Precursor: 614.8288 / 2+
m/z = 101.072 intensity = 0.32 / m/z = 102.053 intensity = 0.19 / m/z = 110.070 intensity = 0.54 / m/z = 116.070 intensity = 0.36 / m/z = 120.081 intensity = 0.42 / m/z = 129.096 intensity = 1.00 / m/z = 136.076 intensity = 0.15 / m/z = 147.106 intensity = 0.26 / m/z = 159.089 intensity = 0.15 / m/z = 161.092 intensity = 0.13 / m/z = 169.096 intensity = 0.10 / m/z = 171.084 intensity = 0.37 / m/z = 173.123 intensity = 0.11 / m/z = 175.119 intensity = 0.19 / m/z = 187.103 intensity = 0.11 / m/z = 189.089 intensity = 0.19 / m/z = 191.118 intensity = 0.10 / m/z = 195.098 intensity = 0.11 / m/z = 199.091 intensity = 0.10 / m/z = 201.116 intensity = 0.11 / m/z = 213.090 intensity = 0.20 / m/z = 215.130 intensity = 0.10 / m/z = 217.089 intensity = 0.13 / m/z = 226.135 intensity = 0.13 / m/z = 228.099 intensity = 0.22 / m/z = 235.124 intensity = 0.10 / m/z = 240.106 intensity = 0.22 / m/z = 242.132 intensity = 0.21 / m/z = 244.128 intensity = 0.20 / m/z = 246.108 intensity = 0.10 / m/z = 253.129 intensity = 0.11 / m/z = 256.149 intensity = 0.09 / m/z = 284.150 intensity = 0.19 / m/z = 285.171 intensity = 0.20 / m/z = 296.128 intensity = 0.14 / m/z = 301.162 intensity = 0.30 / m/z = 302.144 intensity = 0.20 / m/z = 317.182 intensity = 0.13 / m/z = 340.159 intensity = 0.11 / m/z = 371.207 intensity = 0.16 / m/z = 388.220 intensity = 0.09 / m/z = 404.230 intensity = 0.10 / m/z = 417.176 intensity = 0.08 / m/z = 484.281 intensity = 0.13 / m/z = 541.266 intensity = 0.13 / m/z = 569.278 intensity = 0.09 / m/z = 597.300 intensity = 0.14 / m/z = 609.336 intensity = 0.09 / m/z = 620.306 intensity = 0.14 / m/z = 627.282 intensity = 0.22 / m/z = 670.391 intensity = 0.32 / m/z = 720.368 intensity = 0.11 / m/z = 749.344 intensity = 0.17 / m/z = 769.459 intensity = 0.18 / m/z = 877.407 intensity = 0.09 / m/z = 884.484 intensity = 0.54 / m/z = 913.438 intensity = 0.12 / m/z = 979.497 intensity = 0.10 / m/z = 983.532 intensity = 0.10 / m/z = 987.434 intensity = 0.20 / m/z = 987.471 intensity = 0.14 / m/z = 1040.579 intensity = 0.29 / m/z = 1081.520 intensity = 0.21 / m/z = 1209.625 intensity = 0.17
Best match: STGVDVSVISHK
Confidence in the match: 0.99
Modified residues: none
Monoisotopic mass: 1227.6459 Da
Share of listed intensity explained: 24%
Bond coverage: 7 of 11
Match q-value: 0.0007
Stretches of unproven order: S1-T2, S7-V8, S10-K12
Matched peaks:
  884.484 y8
  110.070 Imm-H
  670.391 y6
  1040.579 y10
  228.099 b3-H2O
  189.089 b2
  769.459 y7
  371.207 y3
  484.281 y4
  161.092 a2
  541.266 b6-H2O
  246.108 b3

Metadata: Protease for the digest: trypsin.